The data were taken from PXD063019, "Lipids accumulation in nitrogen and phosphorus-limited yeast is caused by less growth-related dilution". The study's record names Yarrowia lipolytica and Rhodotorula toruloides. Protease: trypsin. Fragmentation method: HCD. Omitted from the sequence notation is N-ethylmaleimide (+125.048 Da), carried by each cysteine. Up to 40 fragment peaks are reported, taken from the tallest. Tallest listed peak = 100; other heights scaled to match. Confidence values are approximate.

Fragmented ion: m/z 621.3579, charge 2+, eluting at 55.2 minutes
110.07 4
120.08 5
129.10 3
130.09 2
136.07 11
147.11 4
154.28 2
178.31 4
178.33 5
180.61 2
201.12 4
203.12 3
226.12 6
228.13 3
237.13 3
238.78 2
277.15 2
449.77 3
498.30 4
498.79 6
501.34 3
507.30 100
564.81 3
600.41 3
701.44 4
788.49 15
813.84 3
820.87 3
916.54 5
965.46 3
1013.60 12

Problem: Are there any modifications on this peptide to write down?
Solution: The answer is no.

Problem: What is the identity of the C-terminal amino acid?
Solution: K, lysine.

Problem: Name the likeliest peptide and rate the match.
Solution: IDPQSTVIQLK (0.99)

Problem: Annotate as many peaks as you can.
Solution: 147.11: y1+, 501.34: y4+, 600.41: y5+, 701.44: y6+, 788.49: y7+, 916.54: y8+, 1013.60: y9+, 507.30: y9++, 564.81: y10++, 129.10: y1-H2O+, 130.09: y1-NH3+, 449.77: y8-H2O++, 498.30: y9-H2O++, 498.79: y9-NH3++, 201.12: a2+, 226.12: PQ internal